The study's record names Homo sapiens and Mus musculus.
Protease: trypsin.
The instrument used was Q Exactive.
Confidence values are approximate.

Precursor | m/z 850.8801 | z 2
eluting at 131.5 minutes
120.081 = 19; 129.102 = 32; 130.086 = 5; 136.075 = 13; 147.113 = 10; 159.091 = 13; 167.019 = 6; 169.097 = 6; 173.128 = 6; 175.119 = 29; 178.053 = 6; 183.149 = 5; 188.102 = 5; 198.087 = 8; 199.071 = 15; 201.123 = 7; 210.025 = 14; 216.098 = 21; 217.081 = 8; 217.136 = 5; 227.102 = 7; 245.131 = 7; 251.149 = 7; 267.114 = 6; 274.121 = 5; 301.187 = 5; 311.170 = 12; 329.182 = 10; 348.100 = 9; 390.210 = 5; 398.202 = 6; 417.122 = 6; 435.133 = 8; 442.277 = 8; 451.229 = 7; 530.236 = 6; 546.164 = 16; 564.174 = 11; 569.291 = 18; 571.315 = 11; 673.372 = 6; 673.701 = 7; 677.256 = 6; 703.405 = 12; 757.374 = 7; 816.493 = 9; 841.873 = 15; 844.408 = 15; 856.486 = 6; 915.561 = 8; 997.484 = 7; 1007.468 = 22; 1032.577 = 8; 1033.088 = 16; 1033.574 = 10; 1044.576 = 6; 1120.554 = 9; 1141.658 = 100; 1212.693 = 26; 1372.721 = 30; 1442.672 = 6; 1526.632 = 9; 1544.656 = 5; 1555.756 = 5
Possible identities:
* C[Pyro-carbamidomethyl]GFSELYSWQRER 40%
Observed mass: 1699.746 Da
Ion assignments:
ion	m/z
y1 +R	175.119
y8(2+)	569.291
b3 +C[Pyro-carbamidomethyl]GF	348.100
b4 +S	435.133
b5 +E	564.174
b6 +L	677.256
b12	1526.632
y5-NH3	757.374
y6-NH3	844.408
y7-NH3	1007.468
y8-NH3	1120.554
b4-H2O	417.122
b5-H2O	546.164
precursor-H2O(2+)	841.873
F immonium	120.081
Y immonium	136.075
W immonium	159.091